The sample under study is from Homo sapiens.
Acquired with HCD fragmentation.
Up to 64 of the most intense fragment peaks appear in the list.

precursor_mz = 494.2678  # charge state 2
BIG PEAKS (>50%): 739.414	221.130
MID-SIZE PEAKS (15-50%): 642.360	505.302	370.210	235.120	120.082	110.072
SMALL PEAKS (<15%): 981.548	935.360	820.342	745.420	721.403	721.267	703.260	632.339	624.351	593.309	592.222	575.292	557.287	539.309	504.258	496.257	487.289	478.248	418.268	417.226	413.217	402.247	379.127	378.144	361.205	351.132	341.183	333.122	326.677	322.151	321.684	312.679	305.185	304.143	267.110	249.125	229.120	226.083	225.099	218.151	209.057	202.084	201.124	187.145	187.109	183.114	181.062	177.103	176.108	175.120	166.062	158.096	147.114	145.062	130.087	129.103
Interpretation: TFPHSISAK
How sure: firm
Mods: none | Theoretical neutral mass: 986.5185 Da | Precursor error: +2.5 ppm | Species: Homo sapiens | Order taken from the database: T1-F2
Interpreted peaks:
Imm-H: 110.072
Imm-F: 120.082
y1-18: 129.103
y1-17: 130.087
y1: 147.114
y2-17: 201.124
y2: 218.151
a2: 221.130
internal-HS: 225.099
internal-PH: 235.120
b2: 249.125
internal-PHS-18: 304.143
y3: 305.185
y6-18(2+): 312.679
y6(2+): 321.684
internal-PHS: 322.151
y7-18(2+): 361.205
y7(2+): 370.210
y4: 418.268
y5-18: 487.289
y5: 505.302
internal-PHSISA: 593.309
y6-18: 624.351
y6: 642.360
y7-18: 721.403
y7: 739.414